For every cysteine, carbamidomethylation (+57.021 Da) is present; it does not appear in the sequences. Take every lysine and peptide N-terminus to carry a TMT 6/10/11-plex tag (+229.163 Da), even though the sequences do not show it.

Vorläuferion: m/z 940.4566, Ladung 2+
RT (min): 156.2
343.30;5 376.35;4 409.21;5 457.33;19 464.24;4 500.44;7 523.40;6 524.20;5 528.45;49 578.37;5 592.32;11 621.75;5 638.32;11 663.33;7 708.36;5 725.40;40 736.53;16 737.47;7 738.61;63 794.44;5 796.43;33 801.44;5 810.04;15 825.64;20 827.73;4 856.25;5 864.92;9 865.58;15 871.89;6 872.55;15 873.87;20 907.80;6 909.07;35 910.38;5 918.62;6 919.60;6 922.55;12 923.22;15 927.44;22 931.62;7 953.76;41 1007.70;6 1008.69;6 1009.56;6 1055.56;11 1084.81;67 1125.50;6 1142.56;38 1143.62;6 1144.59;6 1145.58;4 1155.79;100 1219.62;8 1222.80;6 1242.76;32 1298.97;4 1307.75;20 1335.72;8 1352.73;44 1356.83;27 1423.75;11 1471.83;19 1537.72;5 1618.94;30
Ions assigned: 409.21 is y3 +FQD, 638.32 is y5 +ND, 725.40 is y6 +S, 796.43 is y7 +A, 927.44 is y8 +M, 1055.56 is y9 +Q, 1142.56 is y10 +S, 1352.73 is y12 +PL, 1423.75 is y13 +A, 1537.72 is y14 +N, 343.30 is b1 +L, 457.33 is b2 +N, 528.45 is b3 +A, 738.61 is b5 +PL, 825.64 is b6 +S, 953.76 is b7 +Q, 1084.81 is b8 +M, 1155.79 is b9 +A, 1242.76 is b10 +S, 1356.83 is b11 +N, 1471.83 is b12 +D, 1618.94 is b13 +F, 708.36 is y6-NH3, 910.38 is y8-NH3, 1125.50 is y10-NH3, 1335.72 is y12-NH3, 500.44 is a3, 931.62 is parent-H2O 2+, 1143.62 is y10 iso1
Best match: LNAPLSQMASNDFQD
Estimated confidence: firm
Not ruled out: none
PTMs: only the fixed ones
Monoisotopic mass: 1878.8985 Da
Precursor mass error: +0.1 ppm
Intensity explained: 70%
Protein match: BTB/POZ domain-containing protein KCTD20 (KCTD20, Q7Z5Y7)
Species: Homo sapiens
Precursor neutral mass: 1878.899 Da

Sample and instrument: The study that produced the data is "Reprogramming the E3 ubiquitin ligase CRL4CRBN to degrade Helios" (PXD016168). The sample under study is from Homo sapiens. The proteins underwent trypsin digestion. Peptides were fragmented with CID and the spectra were recorded on Orbitrap Fusion Lumos. MS2 resolution: low (0.5 m/z tolerance).